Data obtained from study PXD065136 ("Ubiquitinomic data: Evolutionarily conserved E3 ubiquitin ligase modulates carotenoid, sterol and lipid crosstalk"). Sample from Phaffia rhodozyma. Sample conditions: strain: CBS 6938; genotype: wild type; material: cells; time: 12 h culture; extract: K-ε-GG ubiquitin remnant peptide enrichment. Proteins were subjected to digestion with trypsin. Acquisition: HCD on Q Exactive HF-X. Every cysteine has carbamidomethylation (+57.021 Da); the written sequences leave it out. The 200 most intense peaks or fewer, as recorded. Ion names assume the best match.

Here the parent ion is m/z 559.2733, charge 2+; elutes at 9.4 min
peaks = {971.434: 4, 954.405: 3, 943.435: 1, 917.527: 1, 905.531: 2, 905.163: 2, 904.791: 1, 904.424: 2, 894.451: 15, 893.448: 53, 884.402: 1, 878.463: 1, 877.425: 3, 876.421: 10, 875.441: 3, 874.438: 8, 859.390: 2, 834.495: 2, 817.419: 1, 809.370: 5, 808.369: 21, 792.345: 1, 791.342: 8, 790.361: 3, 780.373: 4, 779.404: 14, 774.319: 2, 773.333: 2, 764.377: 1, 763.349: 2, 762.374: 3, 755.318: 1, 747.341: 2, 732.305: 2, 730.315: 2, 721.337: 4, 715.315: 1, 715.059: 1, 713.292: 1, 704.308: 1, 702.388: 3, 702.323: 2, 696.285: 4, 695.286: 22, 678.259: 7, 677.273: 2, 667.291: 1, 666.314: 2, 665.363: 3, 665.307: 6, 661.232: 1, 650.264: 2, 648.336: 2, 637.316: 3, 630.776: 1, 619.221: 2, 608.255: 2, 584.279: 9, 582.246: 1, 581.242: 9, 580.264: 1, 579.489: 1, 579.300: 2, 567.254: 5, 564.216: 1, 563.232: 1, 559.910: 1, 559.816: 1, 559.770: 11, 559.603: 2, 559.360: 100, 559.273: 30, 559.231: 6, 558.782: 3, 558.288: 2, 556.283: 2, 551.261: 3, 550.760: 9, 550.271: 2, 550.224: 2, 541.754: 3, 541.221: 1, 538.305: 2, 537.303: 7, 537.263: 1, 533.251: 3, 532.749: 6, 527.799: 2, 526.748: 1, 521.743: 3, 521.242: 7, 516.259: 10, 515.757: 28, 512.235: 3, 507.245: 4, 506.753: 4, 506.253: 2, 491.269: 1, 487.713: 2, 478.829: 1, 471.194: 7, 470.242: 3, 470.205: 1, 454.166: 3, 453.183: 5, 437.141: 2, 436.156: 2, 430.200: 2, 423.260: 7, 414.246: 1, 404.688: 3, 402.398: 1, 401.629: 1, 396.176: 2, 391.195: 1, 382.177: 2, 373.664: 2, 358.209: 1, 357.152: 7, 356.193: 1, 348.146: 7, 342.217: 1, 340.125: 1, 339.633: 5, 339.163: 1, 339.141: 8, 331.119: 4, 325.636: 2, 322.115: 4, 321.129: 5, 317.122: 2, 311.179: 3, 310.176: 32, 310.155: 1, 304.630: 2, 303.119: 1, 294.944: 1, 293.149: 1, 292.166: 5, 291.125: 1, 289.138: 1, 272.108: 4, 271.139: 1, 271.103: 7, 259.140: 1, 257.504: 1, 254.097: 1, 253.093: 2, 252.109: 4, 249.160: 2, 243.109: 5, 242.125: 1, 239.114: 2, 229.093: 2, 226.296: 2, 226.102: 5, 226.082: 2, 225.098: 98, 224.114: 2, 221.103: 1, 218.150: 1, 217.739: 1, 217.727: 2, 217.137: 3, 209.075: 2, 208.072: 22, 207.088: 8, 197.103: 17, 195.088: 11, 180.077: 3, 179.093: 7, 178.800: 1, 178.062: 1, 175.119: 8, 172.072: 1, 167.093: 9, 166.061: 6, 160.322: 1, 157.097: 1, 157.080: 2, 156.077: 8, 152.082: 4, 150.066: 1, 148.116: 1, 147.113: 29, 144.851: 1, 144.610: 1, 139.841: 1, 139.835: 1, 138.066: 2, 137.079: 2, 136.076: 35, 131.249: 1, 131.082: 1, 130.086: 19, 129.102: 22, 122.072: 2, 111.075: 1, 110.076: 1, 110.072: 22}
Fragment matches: y1 = 147.11, y2 = 310.18, y3 = 423.26, y4 = 537.30, y5 = 665.36, y6 = 779.40, y7 = 893.45, y8(2+) = 515.76, b2 = 225.10, b3 = 339.14, b4 = 453.18, b5 = 581.24, b5(2+) = 291.13, b6 = 695.29, b6(2+) = 348.15, b7 = 808.37, b7(2+) = 404.69, b8 = 971.43, y1-H2O = 129.10, y1-NH3 = 130.09, y2-H2O = 292.17, y2-NH3 = 293.15, y5-NH3 = 648.34, y6-NH3 = 762.37, y7-NH3 = 876.42, y8-NH3(2+) = 507.25, b2-H2O = 207.09, b3-H2O = 321.13, b3-NH3 = 322.12, b4-NH3 = 436.16, b5-H2O = 563.23, b5-NH3 = 564.22, b6-H2O = 677.27, b6-NH3 = 678.26, b6-NH3(2+) = 339.63, b7-H2O = 790.36, b7-NH3 = 791.34, b7-NH3(2+) = 396.18, b8-NH3 = 954.41, a2 = 197.10, a6 = 667.29, a7 = 780.37, a8 = 943.44, precursor-H2O(2+) = 550.27, precursor-NH3(2+) = 550.76, precursor(2+) = 559.27, int. HN-CO = 224.11, int. NN = 229.09, int. NQ = 243.11, int. HN = 252.11, int. QNL = 356.19, int. NNQ = 357.15, int. NLY = 391.20, int. NNQN = 471.19, H immonium = 110.07, Y immonium = 136.08, H immonium M+1 = 111.08, Y immonium M+1 = 137.08, y1 M+1 = 148.12, b2 M+1 = 226.10, y2 M+1 = 311.18, y8(2+) M+1 = 516.26, y4 M+1 = 538.31, precursor-NH3(2+) M+1 = 551.26, precursor(2+) M+1 = 559.77, b5 M+1 = 582.25, b6 M+1 = 696.29, b7-NH3 M+1 = 792.35, b7 M+1 = 809.37, y7-NH3 M+1 = 877.43, y7 M+1 = 894.45
Sequences that fit:
- SHNNQNLYK 99%
PTMs: none; Matched intensity: 62%; Backbone bonds with an ion: 8 of 8; Protein: Ribosome maturation protein SDO1 (A0A0F7SK10); Residues: 102-110; Precursor neutral mass: 1116.532 Da; Residues whose order the peaks leave open: none